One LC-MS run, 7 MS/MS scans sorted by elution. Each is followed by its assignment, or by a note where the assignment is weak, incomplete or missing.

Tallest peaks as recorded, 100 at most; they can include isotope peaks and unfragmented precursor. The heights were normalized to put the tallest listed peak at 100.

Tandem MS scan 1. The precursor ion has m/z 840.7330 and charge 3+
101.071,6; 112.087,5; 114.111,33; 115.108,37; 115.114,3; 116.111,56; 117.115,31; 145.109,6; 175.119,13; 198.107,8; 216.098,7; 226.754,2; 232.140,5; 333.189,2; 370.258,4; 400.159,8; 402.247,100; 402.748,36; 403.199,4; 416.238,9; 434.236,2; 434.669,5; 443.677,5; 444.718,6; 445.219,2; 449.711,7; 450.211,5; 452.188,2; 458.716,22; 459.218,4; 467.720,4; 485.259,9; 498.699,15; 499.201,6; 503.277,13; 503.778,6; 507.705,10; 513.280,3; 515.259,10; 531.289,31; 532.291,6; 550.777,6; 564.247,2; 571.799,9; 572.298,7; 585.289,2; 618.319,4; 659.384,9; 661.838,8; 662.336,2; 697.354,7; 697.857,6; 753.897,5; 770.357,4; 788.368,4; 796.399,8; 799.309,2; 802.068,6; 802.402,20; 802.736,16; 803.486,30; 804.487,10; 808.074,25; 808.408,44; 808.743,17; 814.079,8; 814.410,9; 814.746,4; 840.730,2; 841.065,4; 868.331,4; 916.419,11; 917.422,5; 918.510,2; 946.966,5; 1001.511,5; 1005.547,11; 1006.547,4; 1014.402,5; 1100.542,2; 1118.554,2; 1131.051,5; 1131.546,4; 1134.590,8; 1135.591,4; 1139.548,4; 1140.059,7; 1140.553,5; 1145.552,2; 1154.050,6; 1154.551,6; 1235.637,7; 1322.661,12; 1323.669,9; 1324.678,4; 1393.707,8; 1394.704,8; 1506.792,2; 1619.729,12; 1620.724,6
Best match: (+144.10)-RDS(+79.97)SESQLASTESDK(+144.10)PTTGR, probability 0.70; alternatively (+144.10)-RDSS(+79.97)ESQLASTESDK(+144.10)PTTGR, probability 0.25
Same sequence; the site is what is uncertain.
Taxon: Mus musculus
Interpreted peaks (first sequence): 101.071 Imm-Q, 112.087 Imm-R-17, 114.111 reporter ion, 115.108 reporter ion, 115.114 reporter ion, 116.111 reporter ion, 117.115 reporter ion, 145.109 intact tag, 175.119 y1, 216.098 internal-SQ, 232.140 y2, 333.189 y3, 370.258 internal-K(+144.10)P, 400.159 b5(2+), 402.247 y6(2+), 402.748 y6(2+) iso1, 416.238 b2, 434.236 y4, 434.669 b6-18(2+), 443.677 b6(2+), 458.716 b7-98(2+), 459.218 b7-98(2+) iso1, 485.259 b3-98, 498.699 b7-18(2+), 499.201 b7-18(2+) iso1, 503.277 y8(2+), 503.778 y8(2+) iso1, 507.705 b7(2+), 513.280 y5-18, 515.259 b8-98(2+), 531.289 y5, 532.291 y5 iso1, 550.777 b9-98(2+), 564.247 b8(2+), 618.319 y10(2+), 661.838 y11(2+), 662.336 y11(2+) iso1, 697.354 y12(2+), 697.857 y12(2+) iso1, 753.897 y13(2+), 788.368 b6-98, 799.309 b5, 803.486 y6, 804.487 y6 iso1, 808.074 precursor-98(3+), 808.408 precursor-98(3+) iso1, 808.743 precursor-98(3+) iso2, 840.730 precursor(3+), 841.065 precursor(3+) iso1, 868.331 b6-18, 916.419 b7-98, 917.422 b7-98 iso1, 918.510 y7, 1005.547 y8, 1006.547 y8 iso1, 1014.402 b7, 1100.542 b9-98, 1134.590 y9, 1135.591 y9 iso1, 1235.637 y10, 1322.661 y11, 1323.669 y11 iso1, 1324.678 y11 iso2, 1393.707 y12, 1394.704 y12 iso1, 1506.792 y13, 1619.729 b14-98, 1620.724 b14-98 iso1

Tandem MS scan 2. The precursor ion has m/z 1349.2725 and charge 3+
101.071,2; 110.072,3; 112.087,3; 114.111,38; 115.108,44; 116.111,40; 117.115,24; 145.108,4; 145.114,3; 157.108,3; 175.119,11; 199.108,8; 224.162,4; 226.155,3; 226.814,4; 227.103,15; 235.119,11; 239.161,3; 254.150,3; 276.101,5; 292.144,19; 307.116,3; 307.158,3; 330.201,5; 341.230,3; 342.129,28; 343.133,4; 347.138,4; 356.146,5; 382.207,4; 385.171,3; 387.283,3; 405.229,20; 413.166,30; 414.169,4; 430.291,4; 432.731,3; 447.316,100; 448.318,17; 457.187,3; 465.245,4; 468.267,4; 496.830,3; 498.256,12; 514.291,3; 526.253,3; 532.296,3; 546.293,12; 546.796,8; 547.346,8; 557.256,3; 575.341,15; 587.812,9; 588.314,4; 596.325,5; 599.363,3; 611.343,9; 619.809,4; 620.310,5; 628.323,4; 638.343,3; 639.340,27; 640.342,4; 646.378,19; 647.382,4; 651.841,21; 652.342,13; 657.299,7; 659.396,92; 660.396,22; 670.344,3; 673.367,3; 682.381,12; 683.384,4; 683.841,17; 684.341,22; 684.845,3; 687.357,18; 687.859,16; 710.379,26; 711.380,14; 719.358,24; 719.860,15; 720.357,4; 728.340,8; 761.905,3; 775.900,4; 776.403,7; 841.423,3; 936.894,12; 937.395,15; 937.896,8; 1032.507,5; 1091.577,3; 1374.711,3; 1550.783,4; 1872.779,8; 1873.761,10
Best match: (+144.10)-M(+15.99)LPHAPGVQM(+15.99)QAIPEDAIPEES(+79.97)GDEDEEDPDK(+144.10)R, probability 0.90
Chemical formula: C160[13C]6H262N43[15N]2O66PS2
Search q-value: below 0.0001
Taxon: Mus musculus
Interpreted peaks: 101.071 Imm-Q, 110.072 Imm-H, 112.087 Imm-R-17, 114.111 reporter ion, 115.108 reporter ion, 116.111 reporter ion, 117.115 reporter ion, 145.108 intact tag, 157.108 y1-18, 175.119 y1, 199.108 internal-PE-28, 224.162 y2(2+), 227.103 internal-PE, 235.119 internal-PH, 254.150 internal-PGV, 276.101 internal-QM(+15.99), 292.144 b1, 330.201 y4(2+), 341.230 b2-64, 342.129 internal-PED, 343.133 internal-PED iso1, 347.138 internal-M(+15.99)QA, 356.146 internal-PEE, 382.207 internal-PGVQ, 405.229 b2, 413.166 internal-PEDA, 414.169 internal-PEDA iso1, 430.291 y2-17, 432.731 b7(2+), 447.316 y2, 448.318 y2 iso1, 526.253 internal-PEDAI, 546.293 b9(2+), 546.796 b9(2+) iso1, 575.341 b4-64, 611.343 a4, 619.809 b10(2+), 620.310 b10(2+) iso1, 639.340 b4, 640.342 b4 iso1, 646.378 b5-64, 647.382 b5-64 iso1, 657.299 internal-PGVQM(+15.99)Q, 659.396 y4, 660.396 y4 iso1, 682.381 a5, 683.384 a5 iso1, 683.841 b11(2+), 684.341 b11(2+) iso1, 684.845 b11(2+) iso2, 710.379 b5, 711.380 b5 iso1, 719.358 b12(2+), 719.860 b12(2+) iso1, 720.357 b12(2+) iso2, 775.900 b13(2+), 776.403 b13(2+) iso1, 936.894 y15-98(2+), 937.395 y15-98(2+) iso1, 937.896 y15-98(2+) iso2, 1032.507 y7, 1091.577 b9, 1550.783 b13, 1872.779 y15-98

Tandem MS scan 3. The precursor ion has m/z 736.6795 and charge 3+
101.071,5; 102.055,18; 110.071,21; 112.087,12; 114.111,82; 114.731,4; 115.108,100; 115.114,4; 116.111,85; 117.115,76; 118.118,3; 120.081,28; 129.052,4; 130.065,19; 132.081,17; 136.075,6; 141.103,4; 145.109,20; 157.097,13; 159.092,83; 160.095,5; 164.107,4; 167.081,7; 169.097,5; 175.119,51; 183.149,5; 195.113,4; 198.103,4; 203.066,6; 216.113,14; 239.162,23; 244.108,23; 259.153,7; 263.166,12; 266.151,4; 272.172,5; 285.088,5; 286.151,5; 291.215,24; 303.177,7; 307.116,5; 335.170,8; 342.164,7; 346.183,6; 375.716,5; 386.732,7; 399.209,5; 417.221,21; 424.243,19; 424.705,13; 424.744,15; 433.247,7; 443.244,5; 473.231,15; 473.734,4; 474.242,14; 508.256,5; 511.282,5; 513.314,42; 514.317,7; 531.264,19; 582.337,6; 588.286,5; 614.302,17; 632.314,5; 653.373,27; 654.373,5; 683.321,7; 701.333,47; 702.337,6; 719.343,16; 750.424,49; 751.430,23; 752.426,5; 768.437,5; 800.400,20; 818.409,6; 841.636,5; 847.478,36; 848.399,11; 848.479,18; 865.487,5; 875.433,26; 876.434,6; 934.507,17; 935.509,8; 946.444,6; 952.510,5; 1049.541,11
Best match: (+144.10)-NSAGGTSVGWDSPPAS(+79.97)PLQR, probability 0.99
Chemical formula: C88[13C]3H143N27[15N]O34P
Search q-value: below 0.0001
Taxon: Mus musculus
Interpreted peaks: 101.071 Imm-Q, 112.087 Imm-R-17, 114.111 reporter ion, 115.108 reporter ion, 115.114 reporter ion, 116.111 reporter ion, 117.115 reporter ion, 118.118 reporter ion iso1, 141.103 internal-PA-28, 145.109 intact tag, 157.097 internal-VG, 159.092 Imm-W, 160.095 Imm-W iso1, 169.097 internal-PA, 175.119 y1, 195.113 internal-PP, 203.066 internal-DS, 216.113 internal-GW-28, 244.108 internal-GW, 259.153 b1, 266.151 internal-PPA, 286.151 y2-17, 303.177 y2, 346.183 b2, 375.716 y7-98(2+), 399.209 b3-18, 417.221 b3, 424.243 y8-98(2+), 424.705 y7(2+), 424.744 y8-98(2+) iso1, 473.231 y8(2+), 473.734 y8(2+) iso1, 474.242 b4, 513.314 y4, 514.317 y4 iso1, 531.264 b5, 582.337 y5-98, 614.302 b6-18, 632.314 b6, 653.373 y6-98, 654.373 y6-98 iso1, 701.333 b7-18, 702.337 b7-18 iso1, 719.343 b7, 750.424 y7-98, 751.430 y7-98 iso1, 800.400 b8-18, 818.409 b8, 847.478 y8-98, 848.399 y7, 848.479 y8-98 iso1, 875.433 b9, 876.434 b9 iso1, 934.507 y9-98, 935.509 y9-98 iso1, 1049.541 y10-98

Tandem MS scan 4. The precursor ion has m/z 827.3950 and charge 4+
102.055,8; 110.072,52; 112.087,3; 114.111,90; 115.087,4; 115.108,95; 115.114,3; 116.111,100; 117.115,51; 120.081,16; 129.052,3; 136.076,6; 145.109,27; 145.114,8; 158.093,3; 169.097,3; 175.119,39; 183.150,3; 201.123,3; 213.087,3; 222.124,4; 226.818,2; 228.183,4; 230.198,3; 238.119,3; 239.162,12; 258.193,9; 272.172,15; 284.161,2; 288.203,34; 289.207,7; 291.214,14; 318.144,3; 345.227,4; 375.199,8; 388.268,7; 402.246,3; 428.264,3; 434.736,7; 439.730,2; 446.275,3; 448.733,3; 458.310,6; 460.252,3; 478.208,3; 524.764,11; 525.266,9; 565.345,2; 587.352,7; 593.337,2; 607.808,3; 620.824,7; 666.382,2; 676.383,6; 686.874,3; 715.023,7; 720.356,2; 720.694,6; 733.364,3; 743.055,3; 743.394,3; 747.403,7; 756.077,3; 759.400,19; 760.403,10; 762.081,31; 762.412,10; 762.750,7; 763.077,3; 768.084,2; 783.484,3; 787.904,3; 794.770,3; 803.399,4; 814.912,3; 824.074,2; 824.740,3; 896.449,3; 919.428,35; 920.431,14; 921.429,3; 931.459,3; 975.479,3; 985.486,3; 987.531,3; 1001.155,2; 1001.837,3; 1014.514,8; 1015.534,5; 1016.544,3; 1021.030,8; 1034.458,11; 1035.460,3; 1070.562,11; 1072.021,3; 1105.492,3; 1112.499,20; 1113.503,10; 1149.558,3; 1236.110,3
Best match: (+144.10)-LSLEGDHST(+79.97)PPSAYGSVK(+144.10)PYTNFDAER, probability 0.45; alternatively (+144.10)-LSLEGDHS(+79.97)TPPSAYGSVK(+144.10)PYTNFDAER, probability 0.25; alternatively (+144.10)-LSLEGDHSTPPSAY(+79.97)GSVK(+144.10)PYTNFDAER, probability 0.10
Same sequence; the site is what is uncertain.
Taxon: Mus musculus
Interpreted peaks (first sequence): 102.055 Imm-E, 110.072 Imm-H, 112.087 Imm-R-17, 114.111 reporter ion, 115.108 reporter ion, 115.114 reporter ion, 116.111 reporter ion, 117.115 reporter ion, 120.081 Imm-F, 136.076 Imm-Y, 145.109 intact tag, 158.093 y1-17, 175.119 y1, 230.198 a1, 258.193 b1, 345.227 b2, 375.199 y3, 439.730 b7-18(2+), 448.733 b7(2+), 458.310 b3, 587.352 b4, 715.023 y18(3+), 759.400 b6, 760.403 b6 iso1, 896.449 b7, 931.459 y15(2+), 1014.514 y17-18(2+), 1072.021 y18(2+), 1112.499 y9, 1113.503 y9 iso1

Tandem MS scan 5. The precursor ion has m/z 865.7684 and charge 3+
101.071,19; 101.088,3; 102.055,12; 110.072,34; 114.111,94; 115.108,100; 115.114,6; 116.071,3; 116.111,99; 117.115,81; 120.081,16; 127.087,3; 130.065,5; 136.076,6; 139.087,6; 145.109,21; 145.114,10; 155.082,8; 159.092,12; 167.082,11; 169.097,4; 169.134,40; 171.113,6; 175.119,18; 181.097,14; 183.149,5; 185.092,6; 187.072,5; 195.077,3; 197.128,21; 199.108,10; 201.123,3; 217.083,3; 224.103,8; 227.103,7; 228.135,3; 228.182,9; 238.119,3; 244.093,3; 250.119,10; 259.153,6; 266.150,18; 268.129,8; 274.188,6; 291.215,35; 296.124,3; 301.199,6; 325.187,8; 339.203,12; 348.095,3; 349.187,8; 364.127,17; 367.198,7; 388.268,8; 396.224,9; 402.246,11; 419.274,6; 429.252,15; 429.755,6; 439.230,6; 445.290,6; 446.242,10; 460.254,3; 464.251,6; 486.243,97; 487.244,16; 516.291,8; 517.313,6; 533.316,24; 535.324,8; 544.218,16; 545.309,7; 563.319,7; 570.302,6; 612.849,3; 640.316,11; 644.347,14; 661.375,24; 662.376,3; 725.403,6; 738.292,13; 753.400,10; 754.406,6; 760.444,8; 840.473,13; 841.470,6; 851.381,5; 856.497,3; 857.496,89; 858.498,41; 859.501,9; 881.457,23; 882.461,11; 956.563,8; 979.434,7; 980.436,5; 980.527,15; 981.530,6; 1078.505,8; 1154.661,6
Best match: (+144.10)-NSGT(+79.97)PGLQVPVS(+79.97)PTVPVQNQK(+144.10), probability 0.85; alternatively (+144.10)-NS(+79.97)GTPGLQVPVS(+79.97)PTVPVQNQK(+144.10), probability 0.15
Same sequence; the site is what is uncertain.
Chemical formula: C101[13C]6H181N29[15N]2O39P2
Taxon: Mus musculus
Interpreted peaks (first sequence): 101.071 Imm-Q, 114.111 reporter ion, 115.108 reporter ion, 115.114 reporter ion, 116.111 reporter ion, 117.115 reporter ion, 127.087 internal-PG-28, 145.109 intact tag, 155.082 internal-PG, 169.134 internal-VP-28, 171.113 internal-GL, 181.097 internal-PT-18, 197.128 internal-VP, 199.108 internal-PT, 201.123 internal-TV, 228.135 internal-QV, 259.153 b1, 274.188 y1-17, 291.215 y1, 325.187 internal-QVP, 364.127 internal-PVS(+79.97), 396.224 internal-PGLQ, 402.246 y2-17, 419.274 y2, 429.252 y6(2+), 429.755 y6(2+) iso1, 439.230 internal-PVQN, 486.243 b4-98, 487.244 b4-98 iso1, 516.291 y3-17, 533.316 y3, 640.316 b6-98, 644.347 y4-17, 661.375 y4, 662.376 y4 iso1, 738.292 b6, 753.400 b7-98, 754.406 b7-98 iso1, 760.444 y5, 840.473 y6-17, 841.470 y6-17 iso1, 851.381 b7, 857.496 y6, 858.498 y6 iso1, 859.501 y6 iso2, 881.457 b8-98, 882.461 b8-98 iso1, 956.563 y7, 979.434 b8, 980.436 b8 iso1, 980.527 b9-98, 981.530 b9-98 iso1, 1078.505 b9, 1154.661 y9

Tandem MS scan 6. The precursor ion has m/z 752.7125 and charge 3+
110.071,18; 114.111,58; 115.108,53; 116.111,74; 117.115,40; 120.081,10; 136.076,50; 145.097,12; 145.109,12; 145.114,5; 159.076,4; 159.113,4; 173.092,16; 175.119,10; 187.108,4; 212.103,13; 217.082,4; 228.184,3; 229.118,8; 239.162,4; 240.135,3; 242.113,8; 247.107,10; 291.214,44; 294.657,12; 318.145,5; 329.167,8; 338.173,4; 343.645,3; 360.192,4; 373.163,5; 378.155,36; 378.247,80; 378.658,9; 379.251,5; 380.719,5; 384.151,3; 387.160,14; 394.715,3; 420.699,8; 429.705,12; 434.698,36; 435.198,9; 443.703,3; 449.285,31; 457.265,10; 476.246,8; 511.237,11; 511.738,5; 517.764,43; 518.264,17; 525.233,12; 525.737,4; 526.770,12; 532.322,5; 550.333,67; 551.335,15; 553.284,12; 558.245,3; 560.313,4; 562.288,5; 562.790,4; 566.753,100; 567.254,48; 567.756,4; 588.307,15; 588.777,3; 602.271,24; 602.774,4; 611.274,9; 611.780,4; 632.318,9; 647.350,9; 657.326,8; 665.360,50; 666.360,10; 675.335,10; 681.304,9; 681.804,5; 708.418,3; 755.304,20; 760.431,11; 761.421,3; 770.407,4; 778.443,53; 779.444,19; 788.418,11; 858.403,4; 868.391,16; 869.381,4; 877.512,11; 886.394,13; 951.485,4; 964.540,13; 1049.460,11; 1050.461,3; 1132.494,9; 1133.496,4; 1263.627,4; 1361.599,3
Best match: (+144.10)-RS(+79.97)SMSLYTAASVIDTASK(+144.10), probability 0.50; alternatively (+144.10)-RSS(+79.97)MSLYTAASVIDTASK(+144.10), probability 0.50
Same sequence; the site is what is uncertain.
Taxon: Mus musculus
Interpreted peaks (first sequence): 114.111 reporter ion, 115.108 reporter ion, 116.111 reporter ion, 117.115 reporter ion, 136.076 Imm-Y, 145.097 internal-TA-28, 145.109 intact tag, 159.076 internal-AS, 159.113 internal-SV-28, 173.092 internal-TA, 187.108 internal-SV, 217.082 internal-DT, 229.118 internal-ID, 291.214 y1, 294.657 b4-98(2+), 338.173 b5-98(2+), 343.645 b4(2+), 378.155 b5-18(2+), 378.247 y2, 378.658 b5-18(2+) iso1, 379.251 y2 iso1, 380.719 y6-18(2+), 387.160 b5(2+), 394.715 b6-98(2+), 434.698 b6-18(2+), 435.198 b6-18(2+) iso1, 443.703 b6(2+), 449.285 y3, 457.265 b3-98, 476.246 b7-98(2+), 525.233 b7(2+), 525.737 b7(2+) iso1, 526.770 b8-98(2+), 532.322 y4-18, 550.333 y4, 551.335 y4 iso1, 562.288 b9-98(2+), 562.790 b9-98(2+) iso1, 566.753 b8-18(2+), 567.254 b8-18(2+) iso1, 567.756 b8-18(2+) iso2, 588.307 b4-98, 602.271 b9-18(2+), 602.774 b9-18(2+) iso1, 611.274 b9(2+), 611.780 b9(2+) iso1, 647.350 y5-18, 665.360 y5, 666.360 y5 iso1, 675.335 b5-98, 681.304 b11-18(2+), 681.804 b11-18(2+) iso1, 755.304 b5-18, 760.431 y6-18, 761.421 y6-17, 778.443 y6, 779.444 y6 iso1, 788.418 b6-98, 858.403 a6, 868.391 b6-18, 877.512 y7, 886.394 b6, 951.485 b7-98, 964.540 y8, 1049.460 b7, 1050.461 b7 iso1, 1132.494 b8-18, 1133.496 b8-18 iso1, 1361.599 b11-18

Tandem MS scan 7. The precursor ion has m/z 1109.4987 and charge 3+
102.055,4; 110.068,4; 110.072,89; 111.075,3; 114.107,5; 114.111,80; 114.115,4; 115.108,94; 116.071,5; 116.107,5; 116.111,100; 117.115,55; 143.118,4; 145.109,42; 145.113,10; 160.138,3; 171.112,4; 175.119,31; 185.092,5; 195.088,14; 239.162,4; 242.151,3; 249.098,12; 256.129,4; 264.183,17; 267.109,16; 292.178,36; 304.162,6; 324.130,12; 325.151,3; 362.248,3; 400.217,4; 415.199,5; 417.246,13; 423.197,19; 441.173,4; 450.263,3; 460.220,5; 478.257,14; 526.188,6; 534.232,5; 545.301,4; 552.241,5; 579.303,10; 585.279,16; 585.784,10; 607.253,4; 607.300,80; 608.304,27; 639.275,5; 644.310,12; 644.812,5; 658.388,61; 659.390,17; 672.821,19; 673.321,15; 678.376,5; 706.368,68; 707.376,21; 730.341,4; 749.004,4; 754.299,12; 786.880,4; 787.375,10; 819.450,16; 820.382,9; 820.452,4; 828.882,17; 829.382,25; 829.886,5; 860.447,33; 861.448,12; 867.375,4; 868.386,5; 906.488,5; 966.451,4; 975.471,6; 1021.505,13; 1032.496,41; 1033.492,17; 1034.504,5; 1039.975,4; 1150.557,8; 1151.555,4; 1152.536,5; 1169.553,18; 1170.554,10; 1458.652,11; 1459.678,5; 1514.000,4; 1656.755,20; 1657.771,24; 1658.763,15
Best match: (+144.10)-FWEVISDEHGIDPTGS(+79.97)YHGDSDLQLER, probability 0.65; alternatively (+144.10)-FWEVISDEHGIDPT(+79.97)GSYHGDSDLQLER, probability 0.30
Same sequence; the site is what is uncertain.
Interpreted peaks (first sequence): 102.055 Imm-E, 110.072 Imm-H, 111.075 Imm-H iso1, 114.107 reporter ion, 114.111 reporter ion, 114.115 reporter ion, 115.108 reporter ion, 116.107 reporter ion, 116.111 reporter ion, 117.115 reporter ion, 143.118 internal-GI-28, 145.109 intact tag, 171.112 internal-GI, 175.119 y1, 195.088 internal-HG, 242.151 internal-LQ, 249.098 internal-EH-18, 256.129 internal-PTG, 264.183 a1, 267.109 internal-EH, 292.178 b1, 304.162 y2, 324.130 internal-EHG, 400.217 y3-17, 415.199 internal-WEV, 417.246 y3, 423.197 internal-HGID, 450.263 a2, 478.257 b2, 545.301 y4, 579.303 a3, 585.279 y10(2+), 585.784 y10(2+) iso1, 607.300 b3, 608.304 b3 iso1, 644.310 b9(2+), 644.812 b9(2+) iso1, 658.388 y5, 659.390 y5 iso1, 672.821 b10(2+), 673.321 b10(2+) iso1, 678.376 a4, 706.368 b4, 707.376 b4 iso1, 786.880 b12(2+), 819.450 b5, 820.452 b5 iso1, 828.882 y15-98(2+), 829.382 y15-98(2+) iso1, 829.886 y15-98(2+) iso2, 860.447 y7, 861.448 y7 iso1, 906.488 b6, 975.471 y8, 1021.505 b7, 1032.496 y9, 1033.492 y9 iso1, 1034.504 y9 iso2, 1039.975 y19-98(2+), 1150.557 b8, 1151.555 b8 iso1, 1152.536 y10-17, 1169.553 y10, 1170.554 y10 iso1, 1458.652 y13-98, 1656.755 y15-98, 1657.771 y15-98 iso1, 1658.763 y15-98 iso2

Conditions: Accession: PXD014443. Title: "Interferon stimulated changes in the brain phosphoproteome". The sample originates from Mus musculus. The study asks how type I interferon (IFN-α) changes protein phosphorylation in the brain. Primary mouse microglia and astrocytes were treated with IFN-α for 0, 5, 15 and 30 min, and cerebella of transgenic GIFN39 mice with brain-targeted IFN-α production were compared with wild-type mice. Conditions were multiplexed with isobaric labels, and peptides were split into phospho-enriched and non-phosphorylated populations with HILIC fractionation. The proteins were cleaved with trypsin. For these measurements the instrument was Q Exactive.